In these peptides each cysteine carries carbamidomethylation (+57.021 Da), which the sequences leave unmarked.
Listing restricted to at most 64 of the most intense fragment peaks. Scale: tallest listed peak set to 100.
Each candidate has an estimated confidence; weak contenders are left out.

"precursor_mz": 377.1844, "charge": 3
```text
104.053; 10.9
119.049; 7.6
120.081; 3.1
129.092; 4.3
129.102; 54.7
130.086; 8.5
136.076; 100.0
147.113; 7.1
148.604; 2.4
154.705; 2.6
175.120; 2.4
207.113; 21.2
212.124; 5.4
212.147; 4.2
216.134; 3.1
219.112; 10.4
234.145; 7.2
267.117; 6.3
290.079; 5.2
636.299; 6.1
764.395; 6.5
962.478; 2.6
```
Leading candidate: AFM[+15.9949]KECLSK
Est. probability: 70%
Not ruled out: AYMKECLSK 30%
Another sequence also explains some of the peaks.
Interpreted peaks (best match): 104.053 [immonium M]; 120.081 [immonium F]; 129.102 [y1-H2O]; 130.086 [y1-NH3]; 147.113 [y1]; 216.134 [y2-H2O]; 219.112 [b2]; 234.145 [y2]; 636.299 [y5]; 764.395 [y6]

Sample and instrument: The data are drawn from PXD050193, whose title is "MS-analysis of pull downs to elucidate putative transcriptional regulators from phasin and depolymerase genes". Biological source: Cupriavidus necator H16. Conditions of this sample: strain: Re2058/pCB113 (derived from H16); material: promoter pull-down eluate from crude protein extract; medium: mineral salts medium with canola oil and urea; treatment: promoter DNA pull-down. Digestion of the proteins employed trypsin. Source instrument: Q Exactive HF. The peak lists were processed by MaxQuant, which moves fragments of known charge to their 1+ m/z.